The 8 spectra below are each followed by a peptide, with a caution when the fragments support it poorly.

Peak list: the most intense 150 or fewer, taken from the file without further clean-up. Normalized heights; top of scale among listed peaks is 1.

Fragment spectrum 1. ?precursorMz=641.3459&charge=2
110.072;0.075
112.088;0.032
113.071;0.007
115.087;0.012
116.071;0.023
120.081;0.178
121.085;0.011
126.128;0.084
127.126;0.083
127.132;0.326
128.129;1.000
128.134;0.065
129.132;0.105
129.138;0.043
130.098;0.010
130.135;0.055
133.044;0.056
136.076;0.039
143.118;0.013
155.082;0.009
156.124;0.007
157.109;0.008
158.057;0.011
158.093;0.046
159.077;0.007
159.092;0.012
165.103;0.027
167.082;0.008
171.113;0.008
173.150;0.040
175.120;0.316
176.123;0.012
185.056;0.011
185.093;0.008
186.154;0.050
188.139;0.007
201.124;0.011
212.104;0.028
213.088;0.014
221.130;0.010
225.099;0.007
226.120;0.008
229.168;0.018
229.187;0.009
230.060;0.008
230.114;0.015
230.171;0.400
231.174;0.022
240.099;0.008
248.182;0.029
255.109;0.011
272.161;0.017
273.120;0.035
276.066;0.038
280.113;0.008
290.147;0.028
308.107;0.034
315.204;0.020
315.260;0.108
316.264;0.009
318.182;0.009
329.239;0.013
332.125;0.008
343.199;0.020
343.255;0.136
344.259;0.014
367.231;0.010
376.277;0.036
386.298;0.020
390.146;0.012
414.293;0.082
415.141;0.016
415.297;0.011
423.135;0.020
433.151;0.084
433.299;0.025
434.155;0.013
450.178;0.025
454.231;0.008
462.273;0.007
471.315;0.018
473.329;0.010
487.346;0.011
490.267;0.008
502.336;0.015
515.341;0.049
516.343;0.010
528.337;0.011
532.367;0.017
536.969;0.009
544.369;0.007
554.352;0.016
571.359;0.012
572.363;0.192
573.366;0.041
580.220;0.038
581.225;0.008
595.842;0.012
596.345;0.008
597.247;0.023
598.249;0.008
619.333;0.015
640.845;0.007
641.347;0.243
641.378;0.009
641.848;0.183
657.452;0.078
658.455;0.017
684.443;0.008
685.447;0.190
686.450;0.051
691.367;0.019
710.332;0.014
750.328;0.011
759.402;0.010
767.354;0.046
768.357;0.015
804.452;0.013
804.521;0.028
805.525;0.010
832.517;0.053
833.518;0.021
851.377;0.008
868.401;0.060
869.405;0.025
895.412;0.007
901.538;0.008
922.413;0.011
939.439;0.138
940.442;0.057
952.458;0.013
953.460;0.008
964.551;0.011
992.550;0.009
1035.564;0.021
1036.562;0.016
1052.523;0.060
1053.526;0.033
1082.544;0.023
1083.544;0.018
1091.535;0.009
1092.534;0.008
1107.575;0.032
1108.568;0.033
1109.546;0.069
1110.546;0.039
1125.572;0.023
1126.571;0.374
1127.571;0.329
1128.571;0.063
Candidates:
1. (+229.16)-LATLGFC(+57.02)N(+0.98)R - 0.75
2. something else - 0.25
Fragment assignments: 175.120 y1 +R, 290.147 y2 +N(+0.98), 450.178 y3 +C(+57.02), 597.247 y4 +F, 767.354 y6 +LG, 868.401 y7 +T, 939.439 y8 +A, 343.255 b1 +(+229.16)-L, 414.293 b2 +A, 515.341 b3 +T, 685.447 b5 +LG, 832.517 b6 +F, 992.550 b7 +C(+57.02), 1107.575 b8 +N(+0.98), 157.109 y1-18, 158.093 y1-17, 273.120 y2-17, 433.151 y3-17, 580.220 y4-17, 750.328 y6-17, 851.377 y7-17, 922.413 y8-17, 315.260 a1, 386.298 a2, 487.346 a3, 657.452 a5, 804.521 a6, 964.551 a7, 641.347 precursor^2+, 143.118 internal LG-28, 171.113 internal LG, 272.161 internal TLG, 276.066 internal C(+57.02)N(+0.98), 280.113 internal FC(+57.02)-28, 308.107 internal FC(+57.02), 318.182 internal LGF, 343.199 internal ATLG, 423.135 internal FC(+57.02)N(+0.98), 112.088 Imm-R-17, 120.081 Imm-F, 133.044 Imm-C(cam), 230.171 whole tag, 126.128 reporter ion, 127.126 reporter ion, 127.132 reporter ion, 128.129 reporter ion, 128.134 reporter ion, 129.132 reporter ion, 129.138 reporter ion, 130.135 reporter ion, 121.085 Imm-F isotope, 176.123 y1 isotope, 231.174 whole tag isotope, 316.264 a1 isotope, 344.259 b1 isotope, 415.297 b2 isotope, 434.155 y3-17 isotope, 516.343 b3 isotope, 581.225 y4-17 isotope, 598.249 y4 isotope, 641.848 precursor^2+ isotope, 658.455 a5 isotope, 686.450 b5 isotope, 768.357 y6 isotope, 805.525 a6 isotope, 833.518 b6 isotope, 869.405 y7 isotope, 940.442 y8 isotope, 1108.568 b8 isotope

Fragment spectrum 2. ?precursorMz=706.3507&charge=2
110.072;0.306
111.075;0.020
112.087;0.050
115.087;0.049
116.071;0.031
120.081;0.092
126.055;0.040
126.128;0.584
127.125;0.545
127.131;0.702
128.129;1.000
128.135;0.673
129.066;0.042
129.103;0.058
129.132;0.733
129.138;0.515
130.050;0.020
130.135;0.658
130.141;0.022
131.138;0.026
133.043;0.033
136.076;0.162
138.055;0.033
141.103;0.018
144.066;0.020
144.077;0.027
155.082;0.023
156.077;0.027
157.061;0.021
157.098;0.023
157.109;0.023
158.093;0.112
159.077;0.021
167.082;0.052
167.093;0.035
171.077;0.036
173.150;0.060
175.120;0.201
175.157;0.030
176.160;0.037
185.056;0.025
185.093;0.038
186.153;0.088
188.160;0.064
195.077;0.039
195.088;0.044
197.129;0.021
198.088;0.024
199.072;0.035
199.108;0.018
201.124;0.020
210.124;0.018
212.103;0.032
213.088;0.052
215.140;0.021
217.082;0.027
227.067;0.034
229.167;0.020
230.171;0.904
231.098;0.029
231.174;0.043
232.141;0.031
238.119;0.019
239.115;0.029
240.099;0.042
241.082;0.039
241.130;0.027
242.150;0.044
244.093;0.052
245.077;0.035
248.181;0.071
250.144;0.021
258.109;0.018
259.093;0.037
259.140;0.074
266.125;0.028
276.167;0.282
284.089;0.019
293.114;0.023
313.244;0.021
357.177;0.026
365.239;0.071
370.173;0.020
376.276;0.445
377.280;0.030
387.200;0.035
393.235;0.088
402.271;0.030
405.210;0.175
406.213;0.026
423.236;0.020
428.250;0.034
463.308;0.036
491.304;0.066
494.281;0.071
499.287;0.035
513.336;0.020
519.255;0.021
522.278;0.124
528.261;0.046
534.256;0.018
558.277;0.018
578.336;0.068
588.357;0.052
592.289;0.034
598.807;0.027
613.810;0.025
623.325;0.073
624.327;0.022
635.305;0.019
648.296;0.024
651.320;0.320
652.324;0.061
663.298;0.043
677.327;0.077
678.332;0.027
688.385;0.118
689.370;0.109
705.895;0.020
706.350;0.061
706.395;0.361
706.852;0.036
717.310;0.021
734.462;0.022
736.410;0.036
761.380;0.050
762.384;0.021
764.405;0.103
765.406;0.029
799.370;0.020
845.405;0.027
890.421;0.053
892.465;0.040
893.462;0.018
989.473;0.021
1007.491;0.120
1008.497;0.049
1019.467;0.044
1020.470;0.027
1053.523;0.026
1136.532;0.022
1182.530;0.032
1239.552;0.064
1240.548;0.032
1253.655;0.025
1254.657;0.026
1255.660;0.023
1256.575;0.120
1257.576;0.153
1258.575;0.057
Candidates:
1. (+229.16)-YEQ(+0.98)LQN(+0.98)ETR - 0.95
Residues whose order the peaks leave open: none
Fragment assignments: 175.120 y1 +R, 276.167 y2 +T, 405.210 y3 +E, 648.296 y5 +QN(+0.98), 761.380 y6 +L, 890.421 y7 +Q(+0.98), 1019.467 y8 +E, 393.235 b1 +(+229.16)-Y, 522.278 b2 +E, 651.320 b3 +Q(+0.98), 764.405 b4 +L, 892.465 b5 +Q, 1007.491 b6 +N(+0.98), 1136.532 b7 +E, 157.109 y1-18, 158.093 y1-17, 259.140 y2-17, 387.200 y3-18, 989.473 b6-18, 365.239 a1, 494.281 a2, 623.325 a3, 736.410 a4, 706.350 precursor^2+, 357.177 internal LQN(+0.98), 112.087 Imm-R-17, 136.076 Imm-Y, 230.171 whole tag, 126.128 reporter ion, 127.125 reporter ion, 127.131 reporter ion, 128.129 reporter ion, 128.135 reporter ion, 129.132 reporter ion, 129.138 reporter ion, 130.135 reporter ion, 130.141 reporter ion, 131.138 reporter ion, 231.174 whole tag isotope, 406.213 y3 isotope, 624.327 a3 isotope, 652.324 b3 isotope, 706.852 precursor^2+ isotope, 762.384 y6 isotope, 765.406 b4 isotope, 893.462 b5 isotope, 1008.497 b6 isotope, 1020.470 y8 isotope

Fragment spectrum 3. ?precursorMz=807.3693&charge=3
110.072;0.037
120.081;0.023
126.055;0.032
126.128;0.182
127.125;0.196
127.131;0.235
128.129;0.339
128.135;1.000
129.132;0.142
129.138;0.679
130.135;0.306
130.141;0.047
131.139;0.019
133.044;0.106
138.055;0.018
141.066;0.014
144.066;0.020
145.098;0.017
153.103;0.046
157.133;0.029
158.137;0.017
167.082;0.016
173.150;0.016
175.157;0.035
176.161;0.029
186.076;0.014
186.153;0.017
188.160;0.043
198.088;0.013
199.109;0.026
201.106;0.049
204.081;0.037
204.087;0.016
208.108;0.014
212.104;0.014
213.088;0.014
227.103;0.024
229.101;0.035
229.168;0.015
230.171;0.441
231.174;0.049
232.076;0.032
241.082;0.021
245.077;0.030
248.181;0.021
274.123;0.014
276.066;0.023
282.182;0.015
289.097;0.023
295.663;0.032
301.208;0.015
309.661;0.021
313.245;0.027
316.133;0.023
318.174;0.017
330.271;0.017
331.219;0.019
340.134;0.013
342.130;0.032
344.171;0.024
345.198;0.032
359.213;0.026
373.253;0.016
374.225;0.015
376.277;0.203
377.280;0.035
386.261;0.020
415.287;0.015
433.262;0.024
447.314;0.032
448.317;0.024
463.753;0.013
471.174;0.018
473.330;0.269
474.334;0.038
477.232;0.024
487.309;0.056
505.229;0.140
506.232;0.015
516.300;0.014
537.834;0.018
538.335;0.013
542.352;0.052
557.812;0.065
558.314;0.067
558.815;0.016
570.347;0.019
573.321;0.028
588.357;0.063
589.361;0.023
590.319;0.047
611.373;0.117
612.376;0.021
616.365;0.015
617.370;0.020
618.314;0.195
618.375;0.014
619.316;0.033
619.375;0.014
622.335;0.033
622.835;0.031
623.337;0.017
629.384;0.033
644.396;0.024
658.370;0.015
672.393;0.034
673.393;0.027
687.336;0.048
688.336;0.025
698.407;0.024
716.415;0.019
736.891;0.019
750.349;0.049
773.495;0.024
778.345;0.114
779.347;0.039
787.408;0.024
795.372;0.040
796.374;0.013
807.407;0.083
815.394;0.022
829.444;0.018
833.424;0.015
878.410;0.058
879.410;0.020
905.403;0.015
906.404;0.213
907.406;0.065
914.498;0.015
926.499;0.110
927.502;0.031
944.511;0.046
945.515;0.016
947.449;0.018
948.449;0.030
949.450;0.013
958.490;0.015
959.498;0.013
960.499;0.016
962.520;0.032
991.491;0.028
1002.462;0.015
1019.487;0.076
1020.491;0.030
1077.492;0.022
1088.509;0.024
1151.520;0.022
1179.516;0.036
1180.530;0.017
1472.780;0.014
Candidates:
1. (+229.16)-DC(+57.02)LC(+57.02)QLC(+57.02)AQPMSSS(+79.97)PK(+229.16) - 0.85
2. (+229.16)-DC(+57.02)LC(+57.02)QLC(+57.02)AQPMSS(+79.97)SPK(+229.16) - 0.10
Same sequence; the site is what is uncertain.
Residues whose order the peaks leave open: A8-S14
Fragment assignments, taking the likeliest candidate: 376.277 y1 +K(+229.16), 473.330 y2 +P, 345.198 b1 +(+229.16)-D, 505.229 b2 +C(+57.02), 618.314 b3 +L, 778.345 b4 +C(+57.02), 906.404 b5 +Q, 1019.487 b6 +L, 1179.516 b7 +C(+57.02), 542.352 y3-98, 629.384 y4-98, 716.415 y5-98, 944.511 y7-98, 1002.462 b6-17, 477.232 a2, 590.319 a3, 750.349 a4, 878.410 a5, 991.491 a6, 1151.520 a7, 316.133 internal PMS, 133.044 Imm-C(cam), 230.171 whole tag, 126.128 reporter ion, 127.125 reporter ion, 127.131 reporter ion, 128.129 reporter ion, 128.135 reporter ion, 129.132 reporter ion, 129.138 reporter ion, 130.135 reporter ion, 130.141 reporter ion, 131.139 reporter ion, 231.174 whole tag isotope, 377.280 y1 isotope, 474.334 y2 isotope, 506.232 b2 isotope, 619.316 b3 isotope, 779.347 b4 isotope, 879.410 a5 isotope, 907.406 b5 isotope, 945.515 y7-98 isotope, 1020.491 b6 isotope, 1180.530 b7 isotope

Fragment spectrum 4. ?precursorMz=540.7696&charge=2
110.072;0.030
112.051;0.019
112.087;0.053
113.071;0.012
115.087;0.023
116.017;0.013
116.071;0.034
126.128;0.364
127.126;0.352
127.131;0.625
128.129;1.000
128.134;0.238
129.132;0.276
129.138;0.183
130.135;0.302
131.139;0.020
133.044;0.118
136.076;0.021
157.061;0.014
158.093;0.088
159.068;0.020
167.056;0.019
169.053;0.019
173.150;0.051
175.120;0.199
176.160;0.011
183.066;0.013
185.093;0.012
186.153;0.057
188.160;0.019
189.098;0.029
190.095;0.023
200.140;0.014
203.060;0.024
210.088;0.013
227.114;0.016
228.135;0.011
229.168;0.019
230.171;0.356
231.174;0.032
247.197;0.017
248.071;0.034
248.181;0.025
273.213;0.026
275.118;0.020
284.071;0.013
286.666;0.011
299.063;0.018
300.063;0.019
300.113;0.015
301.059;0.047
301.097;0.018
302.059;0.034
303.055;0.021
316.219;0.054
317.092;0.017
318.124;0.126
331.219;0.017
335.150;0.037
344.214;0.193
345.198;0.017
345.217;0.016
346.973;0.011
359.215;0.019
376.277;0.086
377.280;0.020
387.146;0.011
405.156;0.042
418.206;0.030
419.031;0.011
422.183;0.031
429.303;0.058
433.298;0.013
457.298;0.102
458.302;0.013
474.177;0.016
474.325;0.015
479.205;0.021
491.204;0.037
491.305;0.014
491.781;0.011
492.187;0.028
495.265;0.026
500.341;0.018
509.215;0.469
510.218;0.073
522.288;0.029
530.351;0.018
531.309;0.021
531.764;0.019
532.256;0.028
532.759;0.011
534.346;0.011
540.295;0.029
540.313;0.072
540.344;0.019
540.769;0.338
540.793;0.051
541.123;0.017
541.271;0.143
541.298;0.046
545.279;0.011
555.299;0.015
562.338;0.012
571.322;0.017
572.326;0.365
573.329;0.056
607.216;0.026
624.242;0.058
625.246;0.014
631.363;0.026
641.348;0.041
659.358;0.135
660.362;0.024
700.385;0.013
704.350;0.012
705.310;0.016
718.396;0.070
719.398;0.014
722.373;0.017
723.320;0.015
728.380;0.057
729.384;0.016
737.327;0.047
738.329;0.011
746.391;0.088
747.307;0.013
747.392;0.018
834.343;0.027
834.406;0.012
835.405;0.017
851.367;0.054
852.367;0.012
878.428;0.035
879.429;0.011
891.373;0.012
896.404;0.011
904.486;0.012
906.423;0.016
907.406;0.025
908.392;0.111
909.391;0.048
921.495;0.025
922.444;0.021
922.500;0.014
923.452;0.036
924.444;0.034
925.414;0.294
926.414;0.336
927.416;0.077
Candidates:
1. (+229.16)-NIN(+0.98)SSC(+57.02)R - 0.99
Residues whose order the peaks leave open: none
Fragment assignments: 175.120 y1 +R, 335.150 y2 +C(+57.02), 422.183 y3 +S, 509.215 y4 +S, 624.242 y5 +N(+0.98), 737.327 y6 +I, 344.214 b1 +(+229.16)-N, 457.298 b2 +I, 572.326 b3 +N(+0.98), 659.358 b4 +S, 746.391 b5 +S, 906.423 b6 +C(+57.02), 158.093 y1-17, 318.124 y2-17, 405.156 y3-17, 491.204 y4-18, 492.187 y4-17, 607.216 y5-17, 555.299 b3-17, 641.348 b4-18, 728.380 b5-18, 316.219 a1, 429.303 a2, 631.363 a4, 718.396 a5, 878.428 a6, 531.764 precursor-18^2+, 532.256 precursor-17^2+, 540.769 precursor^2+, 248.071 internal SC(+57.02), 112.087 Imm-R-17, 133.044 Imm-C(cam), 230.171 whole tag, 126.128 reporter ion, 127.126 reporter ion, 127.131 reporter ion, 128.129 reporter ion, 128.134 reporter ion, 129.132 reporter ion, 129.138 reporter ion, 130.135 reporter ion, 131.139 reporter ion, 231.174 whole tag isotope, 345.217 b1 isotope, 458.302 b2 isotope, 510.218 y4 isotope, 532.759 precursor-17^2+ isotope, 541.271 precursor^2+ isotope, 573.329 b3 isotope, 625.246 y5 isotope, 660.362 b4 isotope, 719.398 a5 isotope, 729.384 b5-18 isotope, 738.329 y6 isotope, 747.392 b5 isotope, 879.429 a6 isotope

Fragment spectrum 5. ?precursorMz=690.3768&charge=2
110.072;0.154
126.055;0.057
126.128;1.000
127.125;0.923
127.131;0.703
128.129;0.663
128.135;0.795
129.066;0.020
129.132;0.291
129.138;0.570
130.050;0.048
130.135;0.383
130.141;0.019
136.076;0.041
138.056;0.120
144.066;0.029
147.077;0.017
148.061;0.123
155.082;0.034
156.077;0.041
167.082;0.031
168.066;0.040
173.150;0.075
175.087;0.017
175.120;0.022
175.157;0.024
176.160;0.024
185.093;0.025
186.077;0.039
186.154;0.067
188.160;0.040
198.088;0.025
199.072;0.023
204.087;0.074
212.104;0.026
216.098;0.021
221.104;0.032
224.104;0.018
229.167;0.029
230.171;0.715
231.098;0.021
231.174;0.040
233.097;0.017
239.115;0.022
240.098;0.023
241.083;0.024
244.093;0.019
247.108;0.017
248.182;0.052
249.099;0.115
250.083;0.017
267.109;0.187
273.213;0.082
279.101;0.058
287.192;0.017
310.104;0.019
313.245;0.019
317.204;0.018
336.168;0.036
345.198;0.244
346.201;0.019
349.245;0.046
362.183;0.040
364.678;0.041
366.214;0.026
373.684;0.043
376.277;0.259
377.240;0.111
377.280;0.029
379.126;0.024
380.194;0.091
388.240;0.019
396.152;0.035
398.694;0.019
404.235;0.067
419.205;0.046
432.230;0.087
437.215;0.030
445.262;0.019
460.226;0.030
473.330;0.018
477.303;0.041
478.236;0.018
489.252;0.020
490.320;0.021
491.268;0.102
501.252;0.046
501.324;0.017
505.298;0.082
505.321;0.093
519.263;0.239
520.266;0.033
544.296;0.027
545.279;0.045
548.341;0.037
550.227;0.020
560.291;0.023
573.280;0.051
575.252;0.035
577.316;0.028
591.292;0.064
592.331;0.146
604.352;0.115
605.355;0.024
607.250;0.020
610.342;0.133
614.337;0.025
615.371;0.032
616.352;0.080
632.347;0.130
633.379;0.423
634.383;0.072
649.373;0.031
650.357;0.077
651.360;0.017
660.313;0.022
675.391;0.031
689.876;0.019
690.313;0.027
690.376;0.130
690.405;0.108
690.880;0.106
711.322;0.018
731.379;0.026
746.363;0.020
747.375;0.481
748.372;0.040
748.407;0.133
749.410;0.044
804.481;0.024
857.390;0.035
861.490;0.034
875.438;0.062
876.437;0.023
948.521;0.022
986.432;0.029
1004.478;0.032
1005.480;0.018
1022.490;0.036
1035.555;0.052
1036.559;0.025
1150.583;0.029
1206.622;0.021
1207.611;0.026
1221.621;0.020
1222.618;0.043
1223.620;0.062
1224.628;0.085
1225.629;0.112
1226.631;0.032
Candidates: unknown

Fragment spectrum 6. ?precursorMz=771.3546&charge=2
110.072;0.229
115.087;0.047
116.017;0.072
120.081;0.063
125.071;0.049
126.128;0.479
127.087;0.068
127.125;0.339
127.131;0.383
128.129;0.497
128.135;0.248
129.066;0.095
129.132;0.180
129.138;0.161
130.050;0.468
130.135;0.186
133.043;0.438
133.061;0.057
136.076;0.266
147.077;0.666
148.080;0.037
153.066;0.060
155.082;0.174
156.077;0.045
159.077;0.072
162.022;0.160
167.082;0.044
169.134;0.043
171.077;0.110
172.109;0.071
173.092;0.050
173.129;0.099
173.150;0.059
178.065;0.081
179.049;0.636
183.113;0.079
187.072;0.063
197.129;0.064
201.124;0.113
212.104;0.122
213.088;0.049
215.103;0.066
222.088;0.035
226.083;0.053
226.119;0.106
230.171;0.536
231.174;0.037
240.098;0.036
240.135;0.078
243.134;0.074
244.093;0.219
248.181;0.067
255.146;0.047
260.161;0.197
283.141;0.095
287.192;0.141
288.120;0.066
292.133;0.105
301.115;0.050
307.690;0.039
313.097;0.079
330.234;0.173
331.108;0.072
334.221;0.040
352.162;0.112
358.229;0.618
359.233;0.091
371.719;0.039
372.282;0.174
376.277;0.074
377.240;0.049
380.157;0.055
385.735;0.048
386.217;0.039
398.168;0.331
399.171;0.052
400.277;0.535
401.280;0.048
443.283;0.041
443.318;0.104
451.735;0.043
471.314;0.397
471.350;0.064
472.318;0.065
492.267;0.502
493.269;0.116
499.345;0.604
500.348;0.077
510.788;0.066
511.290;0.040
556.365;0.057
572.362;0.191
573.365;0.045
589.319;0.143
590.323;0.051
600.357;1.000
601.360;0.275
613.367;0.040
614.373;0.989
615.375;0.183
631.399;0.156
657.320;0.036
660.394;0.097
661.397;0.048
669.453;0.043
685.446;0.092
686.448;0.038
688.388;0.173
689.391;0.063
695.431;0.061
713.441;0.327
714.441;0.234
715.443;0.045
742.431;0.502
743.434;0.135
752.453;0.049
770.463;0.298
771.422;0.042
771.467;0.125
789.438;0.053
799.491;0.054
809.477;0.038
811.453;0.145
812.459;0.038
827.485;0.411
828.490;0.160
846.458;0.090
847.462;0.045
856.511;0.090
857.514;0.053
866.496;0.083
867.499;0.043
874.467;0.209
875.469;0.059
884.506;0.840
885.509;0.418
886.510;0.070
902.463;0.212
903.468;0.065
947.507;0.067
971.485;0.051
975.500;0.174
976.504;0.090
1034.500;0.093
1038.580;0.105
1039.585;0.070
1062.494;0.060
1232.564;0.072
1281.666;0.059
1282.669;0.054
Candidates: not identified

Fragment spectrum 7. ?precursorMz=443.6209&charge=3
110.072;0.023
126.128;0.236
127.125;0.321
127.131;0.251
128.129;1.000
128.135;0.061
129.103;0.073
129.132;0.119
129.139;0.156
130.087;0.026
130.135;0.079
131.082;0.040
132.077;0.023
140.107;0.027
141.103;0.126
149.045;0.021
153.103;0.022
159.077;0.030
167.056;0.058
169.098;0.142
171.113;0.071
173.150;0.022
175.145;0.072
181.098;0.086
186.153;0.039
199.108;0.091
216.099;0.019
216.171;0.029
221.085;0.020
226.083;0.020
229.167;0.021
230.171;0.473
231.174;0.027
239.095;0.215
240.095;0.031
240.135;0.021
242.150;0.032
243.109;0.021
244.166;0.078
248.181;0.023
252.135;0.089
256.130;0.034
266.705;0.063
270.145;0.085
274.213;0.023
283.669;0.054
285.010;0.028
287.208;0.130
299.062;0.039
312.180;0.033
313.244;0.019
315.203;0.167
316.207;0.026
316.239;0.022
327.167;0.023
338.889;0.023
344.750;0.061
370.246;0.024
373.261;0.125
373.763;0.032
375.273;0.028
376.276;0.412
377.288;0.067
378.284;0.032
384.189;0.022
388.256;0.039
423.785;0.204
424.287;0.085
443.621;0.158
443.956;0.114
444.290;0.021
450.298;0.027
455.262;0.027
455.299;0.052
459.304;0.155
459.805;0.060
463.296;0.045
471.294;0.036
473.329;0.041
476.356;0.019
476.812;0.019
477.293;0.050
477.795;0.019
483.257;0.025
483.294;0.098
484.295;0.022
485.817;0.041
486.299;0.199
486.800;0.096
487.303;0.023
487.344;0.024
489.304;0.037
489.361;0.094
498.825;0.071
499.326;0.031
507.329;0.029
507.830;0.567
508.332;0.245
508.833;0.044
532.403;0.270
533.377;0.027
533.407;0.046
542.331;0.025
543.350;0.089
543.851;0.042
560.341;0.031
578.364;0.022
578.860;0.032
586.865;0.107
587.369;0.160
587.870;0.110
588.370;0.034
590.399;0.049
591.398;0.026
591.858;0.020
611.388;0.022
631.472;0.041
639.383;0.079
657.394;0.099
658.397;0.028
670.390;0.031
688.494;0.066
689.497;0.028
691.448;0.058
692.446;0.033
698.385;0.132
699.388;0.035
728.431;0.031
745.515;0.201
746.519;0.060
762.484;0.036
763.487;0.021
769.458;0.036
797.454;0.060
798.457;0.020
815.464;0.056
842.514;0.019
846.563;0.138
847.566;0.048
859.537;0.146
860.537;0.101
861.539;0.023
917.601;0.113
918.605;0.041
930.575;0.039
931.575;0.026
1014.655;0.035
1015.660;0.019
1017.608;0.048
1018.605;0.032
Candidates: no confident match

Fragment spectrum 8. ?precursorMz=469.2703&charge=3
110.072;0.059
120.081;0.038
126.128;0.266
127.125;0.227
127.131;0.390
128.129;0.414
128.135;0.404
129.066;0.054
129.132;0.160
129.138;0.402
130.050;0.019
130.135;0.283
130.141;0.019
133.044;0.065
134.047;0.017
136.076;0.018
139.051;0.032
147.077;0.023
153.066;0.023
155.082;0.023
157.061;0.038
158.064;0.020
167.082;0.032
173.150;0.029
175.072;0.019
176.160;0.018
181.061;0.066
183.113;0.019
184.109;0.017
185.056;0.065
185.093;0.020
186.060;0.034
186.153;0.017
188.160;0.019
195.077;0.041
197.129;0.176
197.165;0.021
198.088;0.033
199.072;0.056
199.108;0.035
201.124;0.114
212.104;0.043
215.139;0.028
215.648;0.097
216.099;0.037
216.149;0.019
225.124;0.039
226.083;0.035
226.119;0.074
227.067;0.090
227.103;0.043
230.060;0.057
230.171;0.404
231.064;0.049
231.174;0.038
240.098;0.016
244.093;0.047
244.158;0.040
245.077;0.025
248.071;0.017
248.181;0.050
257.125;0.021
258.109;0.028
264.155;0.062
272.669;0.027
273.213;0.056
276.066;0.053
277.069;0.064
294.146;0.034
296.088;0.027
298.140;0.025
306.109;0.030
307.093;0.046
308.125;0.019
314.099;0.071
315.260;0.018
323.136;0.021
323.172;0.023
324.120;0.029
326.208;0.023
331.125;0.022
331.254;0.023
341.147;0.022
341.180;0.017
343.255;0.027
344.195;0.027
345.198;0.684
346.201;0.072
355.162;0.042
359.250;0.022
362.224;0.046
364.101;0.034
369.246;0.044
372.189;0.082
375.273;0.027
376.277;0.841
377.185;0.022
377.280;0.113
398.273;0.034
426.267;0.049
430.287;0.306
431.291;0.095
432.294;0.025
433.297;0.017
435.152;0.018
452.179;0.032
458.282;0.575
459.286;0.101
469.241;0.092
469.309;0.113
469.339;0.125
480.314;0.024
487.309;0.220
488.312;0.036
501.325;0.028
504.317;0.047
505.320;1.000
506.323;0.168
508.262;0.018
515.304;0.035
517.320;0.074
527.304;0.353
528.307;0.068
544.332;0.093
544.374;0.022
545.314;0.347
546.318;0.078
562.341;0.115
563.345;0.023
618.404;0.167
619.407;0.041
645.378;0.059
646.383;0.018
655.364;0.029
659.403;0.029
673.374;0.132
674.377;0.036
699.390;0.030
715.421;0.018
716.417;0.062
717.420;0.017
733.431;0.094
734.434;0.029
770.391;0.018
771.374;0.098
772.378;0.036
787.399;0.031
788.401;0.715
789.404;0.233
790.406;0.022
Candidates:
1. (+229.16)-N(+0.98)ISQDLEK(+229.16) - 0.99
Residues whose order the peaks leave open: none
Fragment assignments: 376.277 y1 +K(+229.16), 505.320 y2 +E, 618.404 y3 +L, 733.431 y4 +D, 345.198 b1 +(+229.16)-N(+0.98), 458.282 b2 +I, 545.314 b3 +S, 673.374 b4 +Q, 788.401 b5 +D, 359.250 y1-17, 487.309 y2-18, 244.158 y2-18^2+, 715.421 y4-18, 527.304 b3-18, 655.364 b4-18, 770.391 b5-18, 771.374 b5-17, 430.287 a2, 517.320 a3, 645.378 a4, 183.113 internal IS-18, 198.088 internal SQ-18, 201.124 internal IS, 216.099 internal SQ, 244.093 internal QD, 331.125 internal SQD, 230.171 whole tag, 126.128 reporter ion, 127.125 reporter ion, 127.131 reporter ion, 128.129 reporter ion, 128.135 reporter ion, 129.132 reporter ion, 129.138 reporter ion, 130.135 reporter ion, 130.141 reporter ion, 231.174 whole tag isotope, 346.201 b1 isotope, 377.280 y1 isotope, 431.291 a2 isotope, 432.294 a2 2nd isotope, 459.286 b2 isotope, 488.312 y2-18 isotope, 506.323 y2 isotope, 528.307 b3-18 isotope, 546.318 b3 isotope, 619.407 y3 isotope, 646.383 a4 isotope, 674.377 b4 isotope, 734.434 y4 isotope, 772.378 b5-17 isotope, 789.404 b5 isotope, 790.406 b5 2nd isotope

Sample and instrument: The origin of the sample is Mus musculus.